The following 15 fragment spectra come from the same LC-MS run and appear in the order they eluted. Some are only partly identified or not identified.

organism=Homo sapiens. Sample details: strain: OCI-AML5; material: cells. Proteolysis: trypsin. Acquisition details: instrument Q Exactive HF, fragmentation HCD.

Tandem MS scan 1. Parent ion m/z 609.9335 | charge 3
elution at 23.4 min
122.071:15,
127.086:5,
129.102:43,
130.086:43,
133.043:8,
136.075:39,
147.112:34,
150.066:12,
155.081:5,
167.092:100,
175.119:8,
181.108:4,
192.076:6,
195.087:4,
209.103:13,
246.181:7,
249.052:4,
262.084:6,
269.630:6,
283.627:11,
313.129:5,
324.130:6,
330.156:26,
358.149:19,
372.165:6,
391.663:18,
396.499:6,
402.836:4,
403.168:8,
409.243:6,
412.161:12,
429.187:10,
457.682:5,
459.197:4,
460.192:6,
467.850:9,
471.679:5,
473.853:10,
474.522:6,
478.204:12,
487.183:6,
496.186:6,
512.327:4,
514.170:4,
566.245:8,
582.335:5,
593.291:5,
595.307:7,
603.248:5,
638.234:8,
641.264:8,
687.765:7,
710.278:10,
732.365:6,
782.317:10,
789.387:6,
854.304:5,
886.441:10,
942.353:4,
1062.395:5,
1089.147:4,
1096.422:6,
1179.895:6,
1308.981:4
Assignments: y(1) +K (147.11), y(2) +V (246.18), y(3) +Y (409.24), y(5) +AD (595.31), y(6) +H (732.37), y(7) +G (789.39), y(8) +P (886.44), b(1) +[Carbamidomethyl]-H (195.09), b(2) +Y (358.15), b(3) +A (429.19), b(4) +H (566.25), b(4)²⁺ (283.63), b(6) +TD (782.32), b(6)²⁺ (391.66), b(7) +C[Carbamidomethyl] (942.35), b(7)²⁺ (471.68), b(9) +PG (1096.42), b(12)²⁺ +HAD (710.28), y(1)-H2O (129.10), y(1)-NH3 (130.09), a(1) (167.09), a(2) (330.16), PG-CO internal (127.09), PG internal (155.08), AH-CO internal (181.11), AH internal (209.10), HAD internal (324.13), YAH internal (372.17), PGHAD internal (478.20), HTDC[Carbamidomethyl] internal (514.17), PGHADY internal (641.26), imm(C(cam)) (133.04), imm(Y) (136.08)
Putative peptide: [Carbamidomethyl]-HYAHTDC[Carbamidomethyl]PGHADYVK
Estimated confidence: weak, 45%
Also possible: H[Carbamidomethyl]YAHTDC[Carbamidomethyl]PGHADYVK (weak, 40%)
The doubt is over which residue is modified.

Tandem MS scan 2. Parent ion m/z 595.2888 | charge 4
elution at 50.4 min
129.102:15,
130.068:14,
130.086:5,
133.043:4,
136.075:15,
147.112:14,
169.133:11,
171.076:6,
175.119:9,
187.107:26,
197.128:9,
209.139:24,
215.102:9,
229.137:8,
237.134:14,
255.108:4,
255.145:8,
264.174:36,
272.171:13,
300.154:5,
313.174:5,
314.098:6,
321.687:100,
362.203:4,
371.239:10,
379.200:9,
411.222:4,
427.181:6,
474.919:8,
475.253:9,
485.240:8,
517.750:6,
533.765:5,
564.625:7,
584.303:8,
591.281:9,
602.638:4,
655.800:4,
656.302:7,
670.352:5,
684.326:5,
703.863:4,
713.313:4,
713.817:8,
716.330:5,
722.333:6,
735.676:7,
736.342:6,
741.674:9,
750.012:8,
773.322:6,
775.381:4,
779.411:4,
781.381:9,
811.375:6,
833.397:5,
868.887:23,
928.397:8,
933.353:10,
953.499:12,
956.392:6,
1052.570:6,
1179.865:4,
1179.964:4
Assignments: y(1) +R (175.12), y(2) +P (272.17), y(3) +V (371.24), y(4)²⁺ +R (264.17), y(5)²⁺ +D (321.69), y(6)²⁺ +D (379.20), y(8)²⁺ +PD (485.24), y(12)³⁺ (474.92), b(2) +[Delta:H(2)C(2)]-LG (197.13), b(4) +DD (427.18), b(8) (956.39), b(14)²⁺ (811.38), b(15)²⁺ +D (868.89), y(2)-NH3 (255.15), y(5)-NH3²⁺ (313.17), a(2) (169.13), a(8) (928.40), y(12)³⁺ iso1 (475.25)
Putative peptide: [Delta:H(2)C(2)]-LGDDEDREPSLRPDDDRVPR
Estimated confidence: strong, 85%
Also possible: anything else (very weak, 15%)

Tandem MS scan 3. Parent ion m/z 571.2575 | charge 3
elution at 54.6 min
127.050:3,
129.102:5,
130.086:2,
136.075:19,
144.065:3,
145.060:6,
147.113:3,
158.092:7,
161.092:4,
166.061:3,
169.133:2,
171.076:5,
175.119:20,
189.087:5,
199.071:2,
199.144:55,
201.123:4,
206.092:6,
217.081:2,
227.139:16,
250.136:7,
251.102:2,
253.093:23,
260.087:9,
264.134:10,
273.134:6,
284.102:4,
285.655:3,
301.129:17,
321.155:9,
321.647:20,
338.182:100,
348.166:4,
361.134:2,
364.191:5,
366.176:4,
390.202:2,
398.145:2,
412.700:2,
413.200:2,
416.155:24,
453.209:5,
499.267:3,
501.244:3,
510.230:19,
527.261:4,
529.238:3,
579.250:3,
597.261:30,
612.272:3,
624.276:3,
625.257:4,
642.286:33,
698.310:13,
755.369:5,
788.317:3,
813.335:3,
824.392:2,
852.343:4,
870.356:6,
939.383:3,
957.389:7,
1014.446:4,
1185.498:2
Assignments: y(1) +R (175.12), y(2) +Y (338.18), y(3) +D (453.21), y(4) +G (510.23), y(5) +S (597.26), y(6) +T (698.31), y(7) +D (813.34), y(8) +G (870.36), y(9) +S (957.39), y(11) +DI (1185.50), b(2) +[Delta:H(2)C(2)]-SL (227.14), b(3) +Y (390.20), b(4) +H (527.26), b(4)²⁺ (264.13), b(5) +D (642.29), b(5)²⁺ (321.65), b(6) +I (755.37), b(9) +SGD (1014.45), y(1)-NH3 (158.09), y(2)-NH3 (321.16), y(5)-H2O (579.25), y(8)-H2O (852.34), y(9)-H2O (939.38), b(5)-H2O (624.28), b(7)-H2O (824.39), b(7)-H2O²⁺ (412.70), a(2) (199.14), a(4) (499.27), SG-H2O internal (127.05), SG internal (145.06), TS-CO internal (161.09), TS-H2O internal (171.08), TS internal (189.09), DT-H2O internal (199.07), IS internal (201.12), DT internal (217.08), HD internal (253.09), SGD internal (260.09), YH-CO internal (273.13), YH internal (301.13), SGDT internal (361.13), HDI internal (366.18), YHD internal (416.16), LYHD internal (529.24), imm(Y) (136.08)
Putative peptide: [Delta:H(2)C(2)]-SLYHDISGDTSGDYR
Estimated confidence: strong, 85%
Also possible: anything else (very weak, 15%)

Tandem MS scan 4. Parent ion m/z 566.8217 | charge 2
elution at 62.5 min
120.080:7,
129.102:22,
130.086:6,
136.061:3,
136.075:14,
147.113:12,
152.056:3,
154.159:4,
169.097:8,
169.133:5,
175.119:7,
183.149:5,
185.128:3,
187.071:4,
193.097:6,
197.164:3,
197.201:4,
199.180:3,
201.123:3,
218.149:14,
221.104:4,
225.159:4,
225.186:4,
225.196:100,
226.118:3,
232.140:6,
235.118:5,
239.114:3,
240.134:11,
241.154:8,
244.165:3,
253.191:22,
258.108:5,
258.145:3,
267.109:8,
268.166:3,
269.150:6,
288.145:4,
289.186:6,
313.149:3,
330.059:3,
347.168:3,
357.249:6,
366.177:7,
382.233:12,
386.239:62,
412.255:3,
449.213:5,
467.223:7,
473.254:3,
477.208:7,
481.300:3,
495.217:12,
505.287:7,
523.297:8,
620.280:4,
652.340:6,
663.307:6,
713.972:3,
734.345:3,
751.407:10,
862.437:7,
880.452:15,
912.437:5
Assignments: y(1) +K (147.11), y(2) +A (218.15), y(3) +A (289.19), y(4) +P (386.24), y(5) +H (523.30), y(6) +E (652.34), y(7) +V (751.41), y(8) +E (880.45), b(2) +[Delta:H(2)C(2)]-LL (253.19), b(3) +E (382.23), b(4) +V (481.30), y(1)-H2O (129.10), y(1)-NH3 (130.09), y(2)-NH3 (201.12), y(8)-H2O (862.44), a(2) (225.20), PA internal (169.10), HP internal (235.12), EH-CO internal (239.11), PAA internal (240.13), EH internal (267.11), VEH internal (366.18), EVEH internal (495.22)
Putative peptide: [Delta:H(2)C(2)]-LLEVEHPAAK
Estimated confidence: strong, 90%

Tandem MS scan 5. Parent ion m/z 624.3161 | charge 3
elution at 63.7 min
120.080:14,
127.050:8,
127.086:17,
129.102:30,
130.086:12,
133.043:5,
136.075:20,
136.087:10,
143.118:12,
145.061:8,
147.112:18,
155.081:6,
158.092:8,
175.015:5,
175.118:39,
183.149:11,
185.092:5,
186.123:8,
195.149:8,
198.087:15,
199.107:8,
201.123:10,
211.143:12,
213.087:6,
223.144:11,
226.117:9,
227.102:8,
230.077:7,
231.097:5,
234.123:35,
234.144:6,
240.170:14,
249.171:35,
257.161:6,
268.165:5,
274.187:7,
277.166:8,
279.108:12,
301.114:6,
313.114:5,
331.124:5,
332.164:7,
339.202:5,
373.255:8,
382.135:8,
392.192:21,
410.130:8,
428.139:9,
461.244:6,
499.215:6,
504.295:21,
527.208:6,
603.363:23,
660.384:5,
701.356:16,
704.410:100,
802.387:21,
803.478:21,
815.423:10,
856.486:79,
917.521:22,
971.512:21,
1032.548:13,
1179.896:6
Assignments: y(1) +R (175.12), y(4) +TAN (461.24), y(12)²⁺ (701.36), y(14)²⁺ +SD (802.39), b(1) +[Delta:H(2)C(2)]-Q (155.08), b(2) +I (268.17), y(1)-NH3 (158.09), a(1) (127.09), a(2) (240.17)
Putative peptide: [Delta:H(2)C(2)]-QISDGEREELNLTANR
Estimated confidence: weak, 40%
Also possible: anything else (weak, 60%)

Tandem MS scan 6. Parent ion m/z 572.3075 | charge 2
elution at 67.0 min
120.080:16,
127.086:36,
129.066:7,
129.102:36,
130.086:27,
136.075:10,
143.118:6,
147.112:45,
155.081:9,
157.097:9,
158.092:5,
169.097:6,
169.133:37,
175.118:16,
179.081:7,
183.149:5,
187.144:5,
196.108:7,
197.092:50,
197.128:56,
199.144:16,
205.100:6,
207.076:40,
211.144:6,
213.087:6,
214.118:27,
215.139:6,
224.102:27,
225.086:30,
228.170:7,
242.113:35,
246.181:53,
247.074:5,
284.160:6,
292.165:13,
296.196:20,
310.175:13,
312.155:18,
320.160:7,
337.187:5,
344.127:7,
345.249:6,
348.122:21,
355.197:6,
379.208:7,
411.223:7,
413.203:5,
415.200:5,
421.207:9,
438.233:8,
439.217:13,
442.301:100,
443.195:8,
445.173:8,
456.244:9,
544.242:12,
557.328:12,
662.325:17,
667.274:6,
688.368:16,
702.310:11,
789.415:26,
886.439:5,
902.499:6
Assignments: y(1) +K (147.11), y(2) +V (246.18), y(3) +V (345.25), y(4) +P (442.30), y(5) +D (557.33), y(6) +M (688.37), y(7) +T (789.42), y(8) +L (902.50), b(1) +[Delta:H(2)C(2)]-Q (155.08), b(2) +S (242.11), b(3) +L (355.20), b(4) +T (456.24), b(6) +MD (702.31), y(1)-H2O (129.10), y(1)-NH3 (130.09), y(2)-H2O (228.17), b(2)-H2O (224.10), b(2)-NH3 (225.09), b(3)-H2O (337.19), b(4)-H2O (438.23), b(4)-NH3 (439.22), a(1) (127.09), a(2) (214.12), PV-CO internal (169.13), LT-CO internal (187.14), PV internal (197.13), VV internal (199.14), DP internal (213.09), LT internal (215.14), MD internal (247.07), PVV internal (296.20), DPV internal (312.16), MDP internal (344.13), TMD internal (348.12), DPVV internal (411.22), MDPV internal (443.20), TMDP internal (445.17)
Putative peptide: [Delta:H(2)C(2)]-QSLTMDPVVK
Estimated confidence: strong, 90%

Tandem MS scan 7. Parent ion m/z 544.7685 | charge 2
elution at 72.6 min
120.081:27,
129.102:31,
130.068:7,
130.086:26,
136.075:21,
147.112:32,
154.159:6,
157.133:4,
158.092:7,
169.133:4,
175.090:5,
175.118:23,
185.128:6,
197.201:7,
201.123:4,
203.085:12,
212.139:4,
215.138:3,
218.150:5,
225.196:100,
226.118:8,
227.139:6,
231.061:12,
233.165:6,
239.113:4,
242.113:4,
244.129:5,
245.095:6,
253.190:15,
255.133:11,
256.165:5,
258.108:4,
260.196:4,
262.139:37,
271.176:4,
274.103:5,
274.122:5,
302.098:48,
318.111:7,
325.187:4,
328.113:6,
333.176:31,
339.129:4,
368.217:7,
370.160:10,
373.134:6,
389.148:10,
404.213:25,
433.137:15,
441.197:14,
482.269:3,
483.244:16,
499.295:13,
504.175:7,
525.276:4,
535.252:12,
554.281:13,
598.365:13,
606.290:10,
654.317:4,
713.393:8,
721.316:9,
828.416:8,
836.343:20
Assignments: y(1) +K (147.11), y(2) +D (262.14), y(3) +A (333.18), y(4) +A (404.21), y(5) +M (535.25), y(6) +A (606.29), y(7) +D (721.32), y(8) +D (836.34), b(2) +[Delta:H(2)C(2)]-LL (253.19), b(3) +D (368.22), b(4) +D (483.24), b(5) +A (554.28), y(1)-H2O (129.10), y(1)-NH3 (130.09), y(2)-H2O (244.13), a(2) (225.20), AM-CO internal (175.09), AM internal (203.09), DD internal (231.06), AAD internal (258.11), AMA internal (274.12), DDA internal (302.10), DAM internal (318.11), DAMA internal (389.15), DDAM internal (433.14)
Putative peptide: [Delta:H(2)C(2)]-LLDDAMAADK
Estimated confidence: strong, 90%

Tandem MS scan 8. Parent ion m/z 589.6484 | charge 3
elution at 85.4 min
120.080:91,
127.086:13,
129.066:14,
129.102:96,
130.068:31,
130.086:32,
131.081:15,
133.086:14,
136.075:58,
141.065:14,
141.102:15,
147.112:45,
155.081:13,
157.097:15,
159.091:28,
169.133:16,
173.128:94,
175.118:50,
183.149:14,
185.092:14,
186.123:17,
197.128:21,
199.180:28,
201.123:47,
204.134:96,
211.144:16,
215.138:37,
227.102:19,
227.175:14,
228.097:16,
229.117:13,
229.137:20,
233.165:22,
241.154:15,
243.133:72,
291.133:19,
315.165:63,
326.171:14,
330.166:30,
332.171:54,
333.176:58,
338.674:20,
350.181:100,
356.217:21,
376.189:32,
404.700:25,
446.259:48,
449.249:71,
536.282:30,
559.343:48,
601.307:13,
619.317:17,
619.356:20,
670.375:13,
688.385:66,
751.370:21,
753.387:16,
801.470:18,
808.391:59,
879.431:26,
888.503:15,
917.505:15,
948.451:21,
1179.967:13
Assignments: y(1) +K (147.11), y(2) +G (204.13), y(3) +E (333.18), y(4) +L (446.26), y(5) +L (559.34), y(6) +E (688.39), y(7) +L (801.47), y(8) +S (888.50), b(3) +[Delta:H(2)C(2)]-VSH (350.18), b(4) +V (449.25), b(5) +S (536.28), b(8) +TGG (751.37), b(8)²⁺ (376.19), b(9) +G (808.39), b(9)²⁺ (404.70), b(10) +A (879.43), y(1)-H2O (129.10), y(1)-NH3 (130.09), y(2)-H2O (186.12), y(3)-H2O (315.17), y(6)-H2O (670.38), b(3)-H2O (332.17), b(6)-H2O (619.32), b(7)-H2O²⁺ (338.67), b(11)-H2O (948.45), GA internal (129.07), SL-CO internal (173.13), LL-CO internal (199.18), SL internal (201.12), LE-CO internal (215.14), LL internal (227.18), LE internal (243.13), SLE internal (330.17), LEL internal (356.22)
Putative peptide: [Delta:H(2)C(2)]-VSHVSTGGGASLELLEGK
Estimated confidence: strong, 85%
Also possible: anything else (very weak, 15%)

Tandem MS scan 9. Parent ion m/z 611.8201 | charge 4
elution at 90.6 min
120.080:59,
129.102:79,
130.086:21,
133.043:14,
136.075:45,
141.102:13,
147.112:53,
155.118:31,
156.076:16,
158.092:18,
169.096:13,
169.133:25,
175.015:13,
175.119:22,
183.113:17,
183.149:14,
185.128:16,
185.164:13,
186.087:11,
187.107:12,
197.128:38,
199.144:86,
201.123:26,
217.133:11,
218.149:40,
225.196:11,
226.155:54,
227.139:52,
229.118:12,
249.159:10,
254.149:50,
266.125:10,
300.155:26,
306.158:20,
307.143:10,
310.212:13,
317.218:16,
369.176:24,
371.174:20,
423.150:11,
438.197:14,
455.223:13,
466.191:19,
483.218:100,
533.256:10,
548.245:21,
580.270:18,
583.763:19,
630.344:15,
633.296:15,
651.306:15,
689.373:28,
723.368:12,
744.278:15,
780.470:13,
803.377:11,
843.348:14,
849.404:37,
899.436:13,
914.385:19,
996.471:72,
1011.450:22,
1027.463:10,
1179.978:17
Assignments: y(1) +K (147.11), y(2) +A (218.15), y(3) +V (317.22), y(7) (780.47), b(2) +[Delta:H(2)C(2)]-NI (254.15), b(3) +D (369.18), b(4) +N (483.22), b(5) +P (580.27), b(6) +A (651.31), y(1)-H2O (129.10), y(1)-NH3 (130.09), y(2)-NH3 (201.12), b(4)-NH3 (466.19), b(6)-H2O (633.30), a(2) (226.16), a(4) (455.22), LAD internal (300.16), imm(Y) (136.08)
Putative peptide: [Delta:H(2)C(2)]-NIDNPALADIYTEHAHQVVVAK
Estimated confidence: weak, 40%
Also possible: anything else (weak, 60%)

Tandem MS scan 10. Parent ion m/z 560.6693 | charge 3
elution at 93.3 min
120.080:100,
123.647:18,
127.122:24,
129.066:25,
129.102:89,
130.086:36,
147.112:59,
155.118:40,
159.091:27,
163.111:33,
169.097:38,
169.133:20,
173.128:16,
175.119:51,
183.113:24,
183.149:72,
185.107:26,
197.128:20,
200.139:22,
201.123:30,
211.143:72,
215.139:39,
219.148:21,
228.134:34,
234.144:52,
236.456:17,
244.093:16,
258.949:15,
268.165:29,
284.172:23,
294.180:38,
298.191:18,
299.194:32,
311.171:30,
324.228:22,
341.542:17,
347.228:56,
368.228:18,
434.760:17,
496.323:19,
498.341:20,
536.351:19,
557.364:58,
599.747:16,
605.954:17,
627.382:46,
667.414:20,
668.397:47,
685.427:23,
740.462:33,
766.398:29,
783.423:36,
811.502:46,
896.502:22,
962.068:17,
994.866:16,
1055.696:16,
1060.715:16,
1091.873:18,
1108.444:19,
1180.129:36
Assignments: y(1) +K (147.11), y(2) +S (234.14), y(3) +I (347.23), y(5) +PI (557.36), y(6) +Q (685.43), b(1) +[Delta:H(2)C(2)]-K (155.12), b(6) (783.42), b(7) +I (896.50), y(1)-H2O (129.10), y(1)-NH3 (130.09), y(6)-H2O (667.41), y(6)-NH3 (668.40), b(6)-NH3 (766.40), a(1) (127.12), PII internal (324.23)
Putative peptide: [Delta:H(2)C(2)]-KKELEEIVQPIISK
Estimated confidence: moderate, 80%
Also possible: anything else (very weak, 20%)

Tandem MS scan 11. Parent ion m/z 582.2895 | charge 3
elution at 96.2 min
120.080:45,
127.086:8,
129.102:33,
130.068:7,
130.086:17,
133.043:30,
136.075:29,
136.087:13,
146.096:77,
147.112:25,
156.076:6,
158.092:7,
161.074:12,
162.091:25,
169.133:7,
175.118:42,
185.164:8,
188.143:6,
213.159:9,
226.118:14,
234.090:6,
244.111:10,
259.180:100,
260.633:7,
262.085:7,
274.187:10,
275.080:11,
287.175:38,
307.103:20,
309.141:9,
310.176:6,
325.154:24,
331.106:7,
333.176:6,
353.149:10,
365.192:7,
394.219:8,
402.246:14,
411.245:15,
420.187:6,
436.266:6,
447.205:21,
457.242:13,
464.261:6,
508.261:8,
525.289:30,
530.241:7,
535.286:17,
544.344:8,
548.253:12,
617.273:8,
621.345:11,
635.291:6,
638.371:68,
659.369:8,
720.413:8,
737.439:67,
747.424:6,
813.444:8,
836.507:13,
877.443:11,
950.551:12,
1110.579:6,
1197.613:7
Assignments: y(1) +R (175.12), y(2) +V (274.19), y(3) +H (411.25), y(4) +N (525.29), y(5) +L (638.37), y(6) +V (737.44), y(7) +V (836.51), y(8) +N (950.55), y(9) +C[Carbamidomethyl] (1110.58), y(10) +S (1197.61), b(2) +[Delta:H(2)C(2)]-LF (287.18), b(3) +C[Carbamidomethyl] (447.21), b(4) +T (548.25), y(1)-NH3 (158.09), y(3)-NH3 (394.22), y(4)-NH3 (508.26), y(5)-NH3 (621.35), y(6)-NH3 (720.41), b(4)-H2O (530.24), b(5)-H2O (617.27), a(2) (259.18), VL-CO internal (185.16), VL internal (213.16), C[Carbamidomethyl]T-CO internal (234.09), C[Carbamidomethyl]T internal (262.09), C[Carbamidomethyl]N internal (275.08), LNH internal (365.19), VLNH internal (464.26), imm(F) (120.08), imm(C(cam)) (133.04)
Putative peptide: [Delta:H(2)C(2)]-LFC[Carbamidomethyl]TSC[Carbamidomethyl]NVVLNHVR
Estimated confidence: strong, 90%

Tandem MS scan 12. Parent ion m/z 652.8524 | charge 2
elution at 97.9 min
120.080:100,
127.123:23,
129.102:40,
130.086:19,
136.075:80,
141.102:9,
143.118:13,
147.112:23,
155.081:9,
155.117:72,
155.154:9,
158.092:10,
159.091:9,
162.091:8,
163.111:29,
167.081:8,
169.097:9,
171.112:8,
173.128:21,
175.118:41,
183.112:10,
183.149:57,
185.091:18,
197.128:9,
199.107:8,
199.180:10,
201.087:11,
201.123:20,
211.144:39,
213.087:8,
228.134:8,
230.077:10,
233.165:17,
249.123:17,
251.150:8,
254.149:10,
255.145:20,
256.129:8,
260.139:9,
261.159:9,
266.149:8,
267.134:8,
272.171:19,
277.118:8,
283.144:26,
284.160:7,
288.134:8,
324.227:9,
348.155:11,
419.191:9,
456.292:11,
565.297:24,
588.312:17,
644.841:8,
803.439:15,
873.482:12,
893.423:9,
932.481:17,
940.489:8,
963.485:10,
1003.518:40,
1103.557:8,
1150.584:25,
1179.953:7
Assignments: y(1) +R (175.12), y(2) +P (272.17), y(4) +AI (456.29), y(7) +AFE (803.44), y(8) +E (932.48), y(9) +A (1003.52), y(10) +F (1150.58), b(1) +[Delta:H(2)C(2)]-K (155.12), y(1)-NH3 (158.09), y(2)-NH3 (255.15), a(1) (127.12), FAE internal (348.16), FAEA internal (419.19), imm(F) (120.08)
Putative peptide: [Delta:H(2)C(2)]-KFAEAFEAIPR
Estimated confidence: strong, 90%

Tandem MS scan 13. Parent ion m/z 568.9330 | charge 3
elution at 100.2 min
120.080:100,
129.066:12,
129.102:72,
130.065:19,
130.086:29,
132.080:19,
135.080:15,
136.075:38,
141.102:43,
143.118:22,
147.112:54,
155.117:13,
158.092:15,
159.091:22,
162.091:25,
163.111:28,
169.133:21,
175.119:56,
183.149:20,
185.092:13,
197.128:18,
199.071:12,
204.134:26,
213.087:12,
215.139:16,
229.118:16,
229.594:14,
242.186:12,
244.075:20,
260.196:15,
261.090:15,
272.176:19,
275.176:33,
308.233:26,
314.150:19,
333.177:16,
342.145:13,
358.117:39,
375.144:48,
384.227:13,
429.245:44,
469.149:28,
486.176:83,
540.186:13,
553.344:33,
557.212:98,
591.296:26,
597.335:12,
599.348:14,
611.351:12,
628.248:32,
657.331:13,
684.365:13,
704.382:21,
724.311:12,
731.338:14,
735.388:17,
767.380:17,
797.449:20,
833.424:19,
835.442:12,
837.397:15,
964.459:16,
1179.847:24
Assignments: y(1) +K (147.11), y(2) +L (260.20), y(5) +DDT (591.30), y(6) +L (704.38), y(7) +E (833.42), y(8) +M (964.46), b(2) +[Delta:H(2)C(2)]-C[Carbamidomethyl]G (244.08), b(3) +N (358.12), b(4) +Q (486.18), b(5) +A (557.21), b(6) +A (628.25), y(1)-H2O (129.10), y(1)-NH3 (130.09), y(2)-H2O (242.19), b(4)-NH3 (469.15), b(5)-NH3 (540.19), b(7)-NH3 (724.31)
Putative peptide: [Delta:H(2)C(2)]-C[Carbamidomethyl]GNQAAIMELDDTLK
Estimated confidence: strong, 90%

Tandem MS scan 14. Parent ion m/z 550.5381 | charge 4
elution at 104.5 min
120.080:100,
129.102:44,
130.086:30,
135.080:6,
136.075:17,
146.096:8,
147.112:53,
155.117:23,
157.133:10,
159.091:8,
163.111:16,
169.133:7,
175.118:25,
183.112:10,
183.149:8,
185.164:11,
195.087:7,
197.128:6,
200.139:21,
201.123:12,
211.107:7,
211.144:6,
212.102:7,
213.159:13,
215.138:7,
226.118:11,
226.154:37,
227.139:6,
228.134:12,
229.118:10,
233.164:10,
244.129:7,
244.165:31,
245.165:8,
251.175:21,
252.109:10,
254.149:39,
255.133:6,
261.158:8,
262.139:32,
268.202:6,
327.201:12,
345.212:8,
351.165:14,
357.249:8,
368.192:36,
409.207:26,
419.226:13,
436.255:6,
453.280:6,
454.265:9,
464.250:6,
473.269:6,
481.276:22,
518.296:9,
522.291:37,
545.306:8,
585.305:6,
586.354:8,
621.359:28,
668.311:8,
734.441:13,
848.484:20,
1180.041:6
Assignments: y(1) +K (147.11), y(2) +P (244.17), y(3) +T (345.21), y(4) +Q (473.27), y(5) +L (586.35), y(11)³⁺ (419.23), b(2) +[Delta:H(2)C(2)]-LK (268.20), b(4) +GE (454.27), b(5) +M (585.31), y(1)-H2O (129.10), y(1)-NH3 (130.09), y(2)-H2O (226.15), y(2)-NH3 (227.14), y(3)-H2O (327.20), y(4)-H2O²⁺ (228.13), b(2)-NH3 (251.18), b(4)-H2O (436.26), b(12)-H2O²⁺ (668.31), imm(F) (120.08)
Putative peptide: [Delta:H(2)C(2)]-LKGEMMDLQHGSLFLQTPK
Estimated confidence: strong, 85%
Also possible: anything else (very weak, 15%)

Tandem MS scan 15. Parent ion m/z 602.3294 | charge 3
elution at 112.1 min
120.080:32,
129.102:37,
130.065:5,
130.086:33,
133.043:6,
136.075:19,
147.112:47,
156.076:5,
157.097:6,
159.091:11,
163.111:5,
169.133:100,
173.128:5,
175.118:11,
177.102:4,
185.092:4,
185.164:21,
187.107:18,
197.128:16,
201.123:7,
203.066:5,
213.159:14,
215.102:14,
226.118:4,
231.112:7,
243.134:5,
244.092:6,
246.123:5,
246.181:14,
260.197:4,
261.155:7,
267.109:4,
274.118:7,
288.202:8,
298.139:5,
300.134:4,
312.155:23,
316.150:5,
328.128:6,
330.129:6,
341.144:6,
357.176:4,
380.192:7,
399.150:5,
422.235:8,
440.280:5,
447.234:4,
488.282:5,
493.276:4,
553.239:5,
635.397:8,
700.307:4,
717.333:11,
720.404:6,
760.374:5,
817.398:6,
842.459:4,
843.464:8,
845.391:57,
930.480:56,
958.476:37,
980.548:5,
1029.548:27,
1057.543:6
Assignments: y(1) +K (147.11), y(2) +N (261.16), y(4) +QV (488.28), y(8) (980.55), b(2) +[Delta:H(2)C(2)]-GL (197.13), b(3) +D (312.16), y(1)-H2O (129.10), y(1)-NH3 (130.09), a(2) (169.13), DSL-H2O internal (298.14), DSL internal (316.15), DVD internal (330.13), IEH internal (380.19), IEHI internal (493.28)
Putative peptide: [Delta:H(2)C(2)]-GLDVDSLVIEHIQVNK
Estimated confidence: weak, 40%
Also possible: anything else (weak, 60%)